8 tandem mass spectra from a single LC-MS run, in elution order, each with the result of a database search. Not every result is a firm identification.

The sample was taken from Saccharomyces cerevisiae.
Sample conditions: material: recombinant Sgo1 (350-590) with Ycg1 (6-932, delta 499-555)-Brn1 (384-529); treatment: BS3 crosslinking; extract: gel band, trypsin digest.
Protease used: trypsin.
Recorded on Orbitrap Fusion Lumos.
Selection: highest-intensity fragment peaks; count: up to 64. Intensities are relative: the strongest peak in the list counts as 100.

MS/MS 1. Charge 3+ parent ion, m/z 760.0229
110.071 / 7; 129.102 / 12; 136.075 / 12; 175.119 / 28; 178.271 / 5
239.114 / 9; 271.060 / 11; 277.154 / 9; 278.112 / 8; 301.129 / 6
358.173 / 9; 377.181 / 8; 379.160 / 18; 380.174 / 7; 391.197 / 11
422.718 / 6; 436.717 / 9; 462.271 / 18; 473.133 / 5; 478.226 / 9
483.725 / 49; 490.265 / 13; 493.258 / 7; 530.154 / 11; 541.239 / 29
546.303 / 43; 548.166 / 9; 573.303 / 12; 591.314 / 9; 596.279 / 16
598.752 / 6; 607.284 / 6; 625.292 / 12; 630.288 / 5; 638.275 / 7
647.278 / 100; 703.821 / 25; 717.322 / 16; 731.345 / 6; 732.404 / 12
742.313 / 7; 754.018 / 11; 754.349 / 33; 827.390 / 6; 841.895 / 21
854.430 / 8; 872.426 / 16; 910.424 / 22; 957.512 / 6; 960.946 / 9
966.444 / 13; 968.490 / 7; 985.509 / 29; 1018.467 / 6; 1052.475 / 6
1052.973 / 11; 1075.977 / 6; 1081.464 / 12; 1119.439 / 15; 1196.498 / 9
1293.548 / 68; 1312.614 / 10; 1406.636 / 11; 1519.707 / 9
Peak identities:
110.071 → immonium H
136.075 → immonium Y
175.119 → y1
239.114 → TH internal
277.154 → YL internal
301.129 → HY internal
358.173 → b3
380.174 → b6^2
391.197 → y3
436.717 → b7^2
478.226 → y4
483.725 → y7^2
493.258 → b8^2
541.239 → y8^2
596.279 → b5
598.752 → y9^2
607.284 → y5-H2O
625.292 → y5
638.275 → y10-H2O^2
647.278 → y10^2
703.821 → y11^2
717.322 → y17^3
742.313 → b6-NH3
754.018 → p-H2O^3
754.349 → p-NH3^3
827.390 → b13^2
841.895 → y13^2
872.426 → b7
910.424 → y14^2
957.512 → a8
960.946 → y15^2
966.444 → y7
968.490 → b8-NH3
985.509 → b8
1018.467 → y16^2
1052.475 → b17^2
1052.973 → b17^2 13C
1081.464 → y8
1196.498 → y9
1293.548 → y10
1312.614 → b11
1406.636 → y11
1519.707 → y12
Top candidate: KNDTHYLLPDDFH[Carbamidomethyl]FSTDR
Match probability: 0.75
Runners-up: none

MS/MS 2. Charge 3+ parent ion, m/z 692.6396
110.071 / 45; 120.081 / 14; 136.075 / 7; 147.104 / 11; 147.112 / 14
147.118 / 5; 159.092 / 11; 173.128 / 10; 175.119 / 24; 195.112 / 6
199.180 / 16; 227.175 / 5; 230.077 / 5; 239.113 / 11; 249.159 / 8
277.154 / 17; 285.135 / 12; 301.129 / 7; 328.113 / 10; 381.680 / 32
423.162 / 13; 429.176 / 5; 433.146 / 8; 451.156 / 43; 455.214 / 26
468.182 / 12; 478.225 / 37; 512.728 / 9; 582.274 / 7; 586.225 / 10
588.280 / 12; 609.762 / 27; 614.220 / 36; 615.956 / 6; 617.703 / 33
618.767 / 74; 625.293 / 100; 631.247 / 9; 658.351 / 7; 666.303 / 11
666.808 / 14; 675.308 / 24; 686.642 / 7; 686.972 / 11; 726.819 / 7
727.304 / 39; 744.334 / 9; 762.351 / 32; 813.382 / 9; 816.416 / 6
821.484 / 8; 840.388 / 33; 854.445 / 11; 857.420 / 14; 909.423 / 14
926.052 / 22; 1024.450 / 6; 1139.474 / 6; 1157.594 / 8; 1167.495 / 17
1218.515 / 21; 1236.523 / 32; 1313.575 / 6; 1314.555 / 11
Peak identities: none
Top candidate: none found

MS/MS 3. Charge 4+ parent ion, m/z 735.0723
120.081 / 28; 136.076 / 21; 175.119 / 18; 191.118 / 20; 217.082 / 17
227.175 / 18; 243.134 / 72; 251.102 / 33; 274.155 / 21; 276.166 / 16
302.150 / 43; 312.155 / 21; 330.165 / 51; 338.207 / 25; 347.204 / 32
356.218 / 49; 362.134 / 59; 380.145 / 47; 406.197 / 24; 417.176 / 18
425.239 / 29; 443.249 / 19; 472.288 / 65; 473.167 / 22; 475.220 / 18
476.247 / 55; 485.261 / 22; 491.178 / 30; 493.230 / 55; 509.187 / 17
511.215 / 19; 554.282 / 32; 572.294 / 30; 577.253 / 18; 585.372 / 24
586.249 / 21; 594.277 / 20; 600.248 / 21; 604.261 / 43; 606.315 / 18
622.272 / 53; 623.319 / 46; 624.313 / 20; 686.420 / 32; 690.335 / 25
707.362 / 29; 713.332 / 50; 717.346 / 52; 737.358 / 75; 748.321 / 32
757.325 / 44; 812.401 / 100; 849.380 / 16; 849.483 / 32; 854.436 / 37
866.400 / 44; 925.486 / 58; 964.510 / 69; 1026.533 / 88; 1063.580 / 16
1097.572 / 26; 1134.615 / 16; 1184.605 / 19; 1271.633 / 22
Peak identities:
120.081 → immonium F
175.119 → y1
274.155 → a2
276.166 → y2
302.150 → b2
312.155 → ELS-H2O internal
330.165 → ELS internal
347.204 → y3
417.176 → b3
476.247 → y4
623.319 → y5
737.358 → y6
748.321 → b12-H2O^2
757.325 → b12^2
849.380 → y7-NH3
866.400 → y7
Top candidate: [Delta:H(2)C(2)]-FQDEEQTEHLTELSDNEENFEATR
Match probability: 0.35
Runners-up: none

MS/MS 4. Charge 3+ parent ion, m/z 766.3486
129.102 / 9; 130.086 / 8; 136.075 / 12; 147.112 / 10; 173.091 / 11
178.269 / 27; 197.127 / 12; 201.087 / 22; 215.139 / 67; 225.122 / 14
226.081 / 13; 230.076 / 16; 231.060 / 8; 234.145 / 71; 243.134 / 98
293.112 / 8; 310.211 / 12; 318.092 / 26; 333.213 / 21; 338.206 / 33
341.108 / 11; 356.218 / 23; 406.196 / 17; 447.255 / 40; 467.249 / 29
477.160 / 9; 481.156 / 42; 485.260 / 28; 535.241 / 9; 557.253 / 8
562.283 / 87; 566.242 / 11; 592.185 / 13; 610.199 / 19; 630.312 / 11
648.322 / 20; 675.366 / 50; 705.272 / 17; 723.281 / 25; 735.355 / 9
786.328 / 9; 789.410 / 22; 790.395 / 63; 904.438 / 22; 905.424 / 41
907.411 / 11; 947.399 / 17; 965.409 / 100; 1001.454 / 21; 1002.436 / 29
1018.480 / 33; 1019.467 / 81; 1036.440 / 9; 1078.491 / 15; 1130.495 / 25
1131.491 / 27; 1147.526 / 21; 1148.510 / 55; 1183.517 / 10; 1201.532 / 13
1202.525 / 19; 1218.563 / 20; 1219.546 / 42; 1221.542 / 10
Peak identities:
129.102 → y1-H2O
130.086 → y1-NH3
136.075 → immonium Y
147.112 → y1
173.091 → AE-CO internal
201.087 → AE internal
215.139 → a2
225.122 → b2-H2O
230.076 → ND internal
231.060 → DD internal
234.145 → y2
243.134 → b2
293.112 → EY internal
318.092 → SDD internal
333.213 → y3
338.206 → b3-H2O
356.218 → b3
406.196 → LEY internal
447.255 → y4
467.249 → b4-H2O
481.156 → YSDD internal
485.260 → b4
562.283 → y5
566.242 → y10-NH3^2
630.312 → b5-H2O
648.322 → b5
675.366 → y6
735.355 → b6
790.395 → y7
905.424 → y8
947.399 → b8-H2O
965.409 → b8
1001.454 → y9-H2O
1002.436 → y9-NH3
1019.467 → y9
1078.491 → b9
1130.495 → y10-H2O
1131.491 → y10-H2O 13C
1148.510 → y10
1201.532 → y11-H2O
1202.525 → y11-NH3
1219.546 → y11
Top candidate: ELLEYSDDIAENDN[Deamidated]LDNVSK
Match probability: 0.75
Runners-up: ELLEYSDDIAEN[Deamidated]DNLDNVSK (confidence 0.20)
The site of the modification is ambiguous.

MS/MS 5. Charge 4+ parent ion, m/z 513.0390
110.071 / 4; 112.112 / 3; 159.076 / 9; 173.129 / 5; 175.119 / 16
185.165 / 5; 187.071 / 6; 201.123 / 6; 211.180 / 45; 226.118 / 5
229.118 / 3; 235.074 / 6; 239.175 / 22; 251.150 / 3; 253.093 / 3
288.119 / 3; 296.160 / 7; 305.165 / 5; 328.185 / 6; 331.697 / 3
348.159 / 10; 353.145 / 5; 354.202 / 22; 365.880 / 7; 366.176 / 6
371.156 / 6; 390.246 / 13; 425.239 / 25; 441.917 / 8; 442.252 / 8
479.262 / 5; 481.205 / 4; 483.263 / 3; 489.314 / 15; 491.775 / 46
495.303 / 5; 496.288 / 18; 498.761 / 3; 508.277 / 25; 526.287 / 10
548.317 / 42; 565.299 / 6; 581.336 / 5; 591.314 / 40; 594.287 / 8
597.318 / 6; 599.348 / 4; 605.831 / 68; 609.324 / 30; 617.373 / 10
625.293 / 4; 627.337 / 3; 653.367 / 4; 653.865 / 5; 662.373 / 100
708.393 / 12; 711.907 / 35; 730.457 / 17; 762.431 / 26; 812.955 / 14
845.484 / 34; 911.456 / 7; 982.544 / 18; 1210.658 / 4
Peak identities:
110.071 → immonium H
112.112 → a1
159.076 → DA-CO internal
173.129 → TV-CO internal
175.119 → y1
187.071 → DA internal
201.123 → TV internal
211.180 → a2
229.118 → ID internal
239.175 → b2
251.150 → IH internal
253.093 → HD internal
288.119 → DAT internal
328.185 → y8^3
354.202 → b3
365.880 → y9^3
366.176 → DIH internal
390.246 → y3
425.239 → b4
441.917 → y11^3
442.252 → y11^3 13C
479.262 → IDIH internal
481.205 → DIHD internal
483.263 → y8-NH3^2
489.314 → y4
491.775 → y8^2
508.277 → b5-H2O
526.287 → b5
548.317 → y9^2
597.318 → y10-NH3^2
605.831 → y10^2
609.324 → b6-H2O
617.373 → y5
627.337 → b6
653.367 → y11-H2O^2
653.865 → y11-NH3^2
662.373 → y11^2
708.393 → b7-H2O
711.907 → y12^2
730.457 → y6
762.431 → y13^2
812.955 → y14^2
845.484 → y7
982.544 → y8
1210.658 → y10
Top candidate: [Delta:H(2)C(2)]-LVDATTVIDIHDLQVSKR
Match probability: 0.85
Runners-up: none
PTMs: an acetaldehyde adduct on the N-terminus | Monoisotopic mass: 2048.1266 Da

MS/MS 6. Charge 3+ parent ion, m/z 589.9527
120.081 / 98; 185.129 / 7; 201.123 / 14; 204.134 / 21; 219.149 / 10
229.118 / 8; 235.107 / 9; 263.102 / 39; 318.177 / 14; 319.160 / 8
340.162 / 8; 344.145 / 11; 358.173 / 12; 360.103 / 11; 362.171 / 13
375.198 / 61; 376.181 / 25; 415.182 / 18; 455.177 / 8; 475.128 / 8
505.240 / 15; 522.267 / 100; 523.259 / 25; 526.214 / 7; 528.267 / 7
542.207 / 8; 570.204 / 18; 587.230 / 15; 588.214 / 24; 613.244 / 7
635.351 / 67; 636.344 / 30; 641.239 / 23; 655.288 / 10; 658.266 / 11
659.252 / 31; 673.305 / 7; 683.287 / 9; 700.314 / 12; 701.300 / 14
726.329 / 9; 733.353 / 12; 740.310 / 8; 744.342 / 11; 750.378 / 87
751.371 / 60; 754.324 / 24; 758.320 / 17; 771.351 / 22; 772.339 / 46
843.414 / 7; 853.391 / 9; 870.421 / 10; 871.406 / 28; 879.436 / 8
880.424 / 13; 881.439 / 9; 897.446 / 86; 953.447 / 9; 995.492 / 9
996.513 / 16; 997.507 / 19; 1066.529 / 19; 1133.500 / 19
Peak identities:
120.081 → immonium F
185.129 → LA internal
201.123 → a2
204.134 → y2
229.118 → b2
235.107 → FD-CO internal
263.102 → FD internal
318.177 → y3
344.145 → DDL internal
358.173 → y4-NH3
360.103 → N[Deamidated]ED internal
362.171 → VFD internal
375.198 → y4
415.182 → DDLA internal
455.177 → b4-H2O
475.128 → N[Deamidated]EDD internal
505.240 → y5-NH3
522.267 → y5
523.259 → FDLF internal
570.204 → b5-H2O
588.214 → b5
635.351 → y6
673.305 → a6
683.287 → b6-H2O
701.300 → b6
733.353 → y7-NH3
744.342 → a7
750.378 → y7
754.324 → b7-H2O
772.339 → b7
843.414 → a8
853.391 → b8-H2O
871.406 → b8
879.436 → y8-H2O
880.424 → y8-NH3
897.446 → y8
996.513 → y9
1133.500 → b10
Top candidate: LN[Deamidated]EDDLAVFDLFGNGK
Match probability: 0.98
Runners-up: none
PTMs: deamidation on N2 | Monoisotopic mass: 1766.8363 Da

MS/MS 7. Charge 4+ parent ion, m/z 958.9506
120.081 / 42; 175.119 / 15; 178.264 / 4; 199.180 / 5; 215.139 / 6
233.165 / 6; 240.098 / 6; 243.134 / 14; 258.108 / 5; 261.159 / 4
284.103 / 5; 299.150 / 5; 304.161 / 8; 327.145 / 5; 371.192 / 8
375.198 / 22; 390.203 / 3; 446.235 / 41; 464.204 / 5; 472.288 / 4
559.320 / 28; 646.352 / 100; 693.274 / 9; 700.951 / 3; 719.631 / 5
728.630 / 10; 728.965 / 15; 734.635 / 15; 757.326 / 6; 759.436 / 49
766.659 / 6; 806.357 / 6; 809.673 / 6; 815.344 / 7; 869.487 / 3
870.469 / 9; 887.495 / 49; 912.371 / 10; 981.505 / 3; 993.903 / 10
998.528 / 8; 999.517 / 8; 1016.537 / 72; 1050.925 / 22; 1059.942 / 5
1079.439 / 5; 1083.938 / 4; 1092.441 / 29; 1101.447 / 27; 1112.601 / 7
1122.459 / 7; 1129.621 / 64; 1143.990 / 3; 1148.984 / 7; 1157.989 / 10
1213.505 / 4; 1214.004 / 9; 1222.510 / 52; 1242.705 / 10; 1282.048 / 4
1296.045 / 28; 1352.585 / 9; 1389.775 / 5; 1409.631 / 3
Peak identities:
120.081 → immonium F
175.119 → y1
215.139 → TL internal
233.165 → FI-CO internal
240.098 → EQ-H2O internal
243.134 → LE internal
258.108 → EQ internal
261.159 → FI internal
299.150 → a2
304.161 → y2
327.145 → b2
371.192 → IEQ internal
375.198 → y3
390.203 → LEF internal
446.235 → y4
464.204 → b3
559.320 → y5
646.352 → y6
693.274 → b5
700.951 → b17^3
734.635 → b18^3
759.436 → y7
806.357 → b6
815.344 → b20^3
869.487 → y8-H2O
870.469 → y8-NH3
887.495 → y8
912.371 → b15^2
993.903 → b16^2
998.528 → y9-H2O
999.517 → y9-NH3
1016.537 → y9
1050.925 → b17^2
1092.441 → b18-H2O^2
1101.447 → b18^2
1112.601 → y10-NH3
1122.459 → b9
1129.621 → y10
1148.984 → b19-H2O^2
1157.989 → b19^2
1213.505 → b20-H2O^2
1214.004 → b20-NH3^2
1222.510 → b20^2
1242.705 → y11
1296.045 → b21^2
1352.585 → b22^2
1389.775 → y12
Top candidate: [Delta:H(2)C(2)]-YHHNDISNDSQSHFDYNTLEFIIEQLSIAAER
Match probability: 0.35
Runners-up: none

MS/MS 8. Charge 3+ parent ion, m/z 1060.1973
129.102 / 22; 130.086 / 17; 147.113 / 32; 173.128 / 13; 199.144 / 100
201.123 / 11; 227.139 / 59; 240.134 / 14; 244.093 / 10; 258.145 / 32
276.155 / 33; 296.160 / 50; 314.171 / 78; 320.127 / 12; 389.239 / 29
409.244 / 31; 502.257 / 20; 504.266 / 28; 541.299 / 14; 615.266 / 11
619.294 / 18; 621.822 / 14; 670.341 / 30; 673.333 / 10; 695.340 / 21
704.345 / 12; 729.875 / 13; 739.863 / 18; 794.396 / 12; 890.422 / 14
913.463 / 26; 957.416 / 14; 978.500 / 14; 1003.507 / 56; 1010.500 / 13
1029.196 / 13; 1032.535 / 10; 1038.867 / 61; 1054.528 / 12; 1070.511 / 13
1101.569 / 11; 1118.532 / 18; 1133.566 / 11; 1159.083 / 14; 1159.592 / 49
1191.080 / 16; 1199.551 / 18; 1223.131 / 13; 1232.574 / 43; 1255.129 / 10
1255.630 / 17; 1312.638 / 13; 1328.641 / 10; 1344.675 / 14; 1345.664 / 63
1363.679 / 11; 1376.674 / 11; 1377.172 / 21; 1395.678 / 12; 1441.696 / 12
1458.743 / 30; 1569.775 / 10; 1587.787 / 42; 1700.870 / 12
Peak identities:
129.102 → y1-H2O
130.086 → y1-NH3
147.113 → y1
173.128 → LS-CO internal
199.144 → a2
201.123 → LS internal
227.139 → b2
244.093 → NE internal
258.145 → y2-H2O
276.155 → y2
296.160 → b3-H2O
314.171 → b3
320.127 → TM[Oxidation]A internal
389.239 → y3
409.244 → b4-H2O
502.257 → y8^2
504.266 → y4
541.299 → b5
619.294 → y5
621.822 → b11-H2O^2
670.341 → b6
673.333 → y11^2
695.340 → b12-H2O^2
704.345 → b12^2
729.875 → y12^2
739.863 → b13^2
794.396 → y13^2
890.422 → y7
913.463 → b8
978.500 → y17-CH4SO^2
1003.507 → y8
1010.500 → y17^2
1038.867 → p-CH4SO^3
1054.528 → p-NH3^3
1101.569 → y19-CH4SO^2
1118.532 → y9
1133.566 → y19^2
1159.083 → y20-CH4SO^2
1159.592 → b10
1191.080 → y20^2
1223.131 → b21^2
1232.574 → y10
1255.129 → y21^2
1255.630 → y21^2 13C
1328.641 → y11-NH3
1344.675 → y23-CH4SO^2
1345.664 → y11
1376.674 → y23^2
1377.172 → y23^2 13C
1395.678 → b24^2
1458.743 → y12
1569.775 → y13-H2O
1587.787 → y13
1700.870 → y14
Top candidate: [Delta:H(2)C(2)]-SLSINEKDFVTM[Oxidation]AIEIINDIRDDDIEK
Match probability: 0.90
Runners-up: none
PTMs: an acetaldehyde adduct on the N-terminus and oxidation on M12 | Monoisotopic mass: 3177.5751 Da